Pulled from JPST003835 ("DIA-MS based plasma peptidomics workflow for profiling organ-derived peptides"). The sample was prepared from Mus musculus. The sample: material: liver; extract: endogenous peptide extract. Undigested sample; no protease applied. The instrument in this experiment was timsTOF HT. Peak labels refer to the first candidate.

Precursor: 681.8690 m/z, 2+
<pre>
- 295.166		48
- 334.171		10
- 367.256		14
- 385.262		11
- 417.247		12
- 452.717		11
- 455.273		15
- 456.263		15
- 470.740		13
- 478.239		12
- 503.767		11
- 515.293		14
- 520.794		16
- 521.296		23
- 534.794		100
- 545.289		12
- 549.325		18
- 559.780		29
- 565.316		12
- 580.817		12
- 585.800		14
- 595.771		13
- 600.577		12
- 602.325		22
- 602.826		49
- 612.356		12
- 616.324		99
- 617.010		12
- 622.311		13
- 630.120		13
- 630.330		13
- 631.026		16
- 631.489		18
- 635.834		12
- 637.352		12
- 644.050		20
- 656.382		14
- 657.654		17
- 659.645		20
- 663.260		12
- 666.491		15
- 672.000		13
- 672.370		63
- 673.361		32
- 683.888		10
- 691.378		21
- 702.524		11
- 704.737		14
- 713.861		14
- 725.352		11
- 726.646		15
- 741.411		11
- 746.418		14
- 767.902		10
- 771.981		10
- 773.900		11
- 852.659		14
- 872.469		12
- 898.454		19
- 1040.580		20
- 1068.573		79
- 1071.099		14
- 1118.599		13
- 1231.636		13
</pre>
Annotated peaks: 295.166 (y2) | 385.262 (b3) | 478.239 (b9^2) | 534.794 (b10^2) | 616.324 (b11^2) | 672.370 (b6) | 673.361 (precursor-17^2) | 691.378 (y6) | 898.454 (b8) | 1040.580 (a10) | 1068.573 (b10) | 1231.636 (b11)
Likeliest peptide: KKQEGTPEGLYL
Conf.: 99%
Mods: none
Molecular formula: C61H99N15O20
Monoisotopic mass: 1361.7191 Da
Precursor error: +3.2 ppm
Share of listed intensity explained: 40%
Organism: Mus musculus
Neutral mass: 1361.723 Da